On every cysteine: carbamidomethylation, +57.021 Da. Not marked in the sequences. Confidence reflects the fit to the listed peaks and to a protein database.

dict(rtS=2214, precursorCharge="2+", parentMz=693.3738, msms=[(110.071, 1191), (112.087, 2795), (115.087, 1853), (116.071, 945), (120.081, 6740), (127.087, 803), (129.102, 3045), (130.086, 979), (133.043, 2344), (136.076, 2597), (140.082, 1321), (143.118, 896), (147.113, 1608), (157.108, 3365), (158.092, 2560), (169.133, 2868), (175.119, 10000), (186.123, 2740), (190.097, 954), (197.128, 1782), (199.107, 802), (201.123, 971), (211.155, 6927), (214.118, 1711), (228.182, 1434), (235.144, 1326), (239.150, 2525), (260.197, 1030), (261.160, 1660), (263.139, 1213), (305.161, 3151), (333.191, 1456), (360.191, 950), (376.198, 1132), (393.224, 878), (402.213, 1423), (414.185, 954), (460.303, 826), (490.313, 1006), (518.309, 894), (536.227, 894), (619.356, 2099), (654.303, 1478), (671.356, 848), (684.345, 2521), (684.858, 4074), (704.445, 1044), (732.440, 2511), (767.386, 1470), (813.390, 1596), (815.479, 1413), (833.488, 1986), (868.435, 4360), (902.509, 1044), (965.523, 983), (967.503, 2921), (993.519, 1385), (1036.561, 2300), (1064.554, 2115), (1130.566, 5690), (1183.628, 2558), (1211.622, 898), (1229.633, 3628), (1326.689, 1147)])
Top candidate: RVYVTLTCAFR (confidence 0.99)
Modified residues: only the fixed ones
Chemical formula: C62H100N18O16S
Calculated mass: 1384.7285 Da
Explained intensity: 67%
Source protein: Beta-arrestin-1 (ARRB1, P49407)
Position in protein: 52-62
Measured neutral mass: 1384.733 Da
Residues the ladder does not order: none
Annotation:
* 175.119 = y1+ +R
* 393.224 = y3+ +AF
* 654.303 = y5+ +TC
* 767.386 = y6+ +L
* 868.435 = y7+ +T
* 967.503 = y8+ +V
* 1130.566 = y9+ +Y
* 1229.633 = y10+ +V
* 518.309 = b4+
* 619.356 = b5+ +T
* 732.440 = b6+ +L
* 833.488 = b7+ +T
* 993.519 = b8+ +C
* 1064.554 = b9+ +A
* 1211.622 = b10+ +F
* 157.108 = y1-H2O+
* 158.092 = y1-NH3+
* 305.161 = y2-NH3+
* 376.198 = y3-NH3+
* 536.227 = y4-NH3+
* 239.150 = b2-NH3+
* 402.213 = b3-NH3+
* 815.479 = b7-H2O+
* 228.182 = a2+
* 490.313 = a4+
* 704.445 = a6+
* 965.523 = a8+
* 1036.561 = a9+
* 1183.628 = a10+
* 684.858 = precursor-NH3++
* 201.123 = internal-VT
* 235.144 = internal-VY-CO
* 263.139 = internal-VY
* 112.087 = Imm-R-NH3
* 120.081 = Imm-F
* 133.043 = Imm-C(cam)
* 136.076 = Imm-Y

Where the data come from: The origin of the sample is Homo sapiens. Proteins were proteolysed with trypsin. The technique used to fragment the peptides was HCD.